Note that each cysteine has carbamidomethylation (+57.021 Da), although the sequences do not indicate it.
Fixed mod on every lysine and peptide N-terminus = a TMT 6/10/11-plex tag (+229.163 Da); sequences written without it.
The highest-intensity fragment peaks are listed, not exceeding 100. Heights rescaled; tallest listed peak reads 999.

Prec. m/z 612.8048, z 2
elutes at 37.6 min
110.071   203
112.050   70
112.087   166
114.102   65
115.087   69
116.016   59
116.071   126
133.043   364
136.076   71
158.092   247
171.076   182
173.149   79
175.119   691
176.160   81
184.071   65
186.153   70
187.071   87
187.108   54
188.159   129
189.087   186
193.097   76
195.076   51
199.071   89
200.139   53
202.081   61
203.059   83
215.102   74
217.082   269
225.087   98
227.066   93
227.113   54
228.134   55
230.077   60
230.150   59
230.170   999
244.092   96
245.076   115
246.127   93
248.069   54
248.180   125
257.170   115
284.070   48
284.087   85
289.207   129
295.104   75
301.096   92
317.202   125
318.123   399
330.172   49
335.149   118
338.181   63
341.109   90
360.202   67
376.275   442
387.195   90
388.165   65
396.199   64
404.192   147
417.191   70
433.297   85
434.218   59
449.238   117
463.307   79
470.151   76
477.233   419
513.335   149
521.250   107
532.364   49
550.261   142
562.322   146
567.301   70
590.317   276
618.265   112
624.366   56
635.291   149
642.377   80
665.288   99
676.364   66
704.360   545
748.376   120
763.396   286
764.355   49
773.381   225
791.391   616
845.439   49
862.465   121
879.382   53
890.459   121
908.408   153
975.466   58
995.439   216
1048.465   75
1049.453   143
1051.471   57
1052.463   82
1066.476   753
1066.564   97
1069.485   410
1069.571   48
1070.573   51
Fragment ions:
* 175.12 = y1 +R
* 335.15 = y2 +C
* 434.22 = y3 +V
* 521.25 = y4 +S
* 635.29 = y5 +N
* 748.38 = y6 +L
* 908.41 = y7 +C
* 317.20 = b1 +S
* 477.23 = b2 +C
* 590.32 = b3 +L
* 704.36 = b4 +N
* 791.39 = b5 +S
* 890.46 = b6 +V
* 158.09 = y1-NH3
* 318.12 = y2-NH3
* 417.19 = y3-NH3
* 618.27 = y5-NH3
* 773.38 = b5-H2O
* 289.21 = a1
* 449.24 = a2
* 562.32 = a3
* 676.36 = a4
* 763.40 = a5
* 862.47 = a6
* 388.17 = internal-CLN
* 112.09 = imm R-NH3
* 133.04 = imm C(cam)
* 230.17 = tag ion
Potential peptides:
* SCLNSVCR, 0.99
Mods: only the fixed ones; Share of listed intensity explained: 48%; Backbone bonds with an ion: 7 of 7; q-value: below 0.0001; Protein: Dumpy, isoform Q (dpy, M9PB30); Residues: 22180-22187; Organism: Drosophila melanogaster; Residues the ladder does not order: none

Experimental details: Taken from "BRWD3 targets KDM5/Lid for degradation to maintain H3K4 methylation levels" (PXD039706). The sample is from Drosophila melanogaster. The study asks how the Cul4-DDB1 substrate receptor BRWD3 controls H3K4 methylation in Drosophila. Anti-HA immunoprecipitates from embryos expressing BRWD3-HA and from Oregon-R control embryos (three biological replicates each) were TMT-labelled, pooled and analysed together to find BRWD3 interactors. Recorded for this sample: material: embryos; time: 18-24 h after egg laying; extract: anti-HA immunoprecipitation; mixed conditions: BRWD3-HA IP and Oregon-R control IP, 3 replicates each. Enzyme: trypsin. Precursors were fragmented using HCD; instrument: Orbitrap Fusion.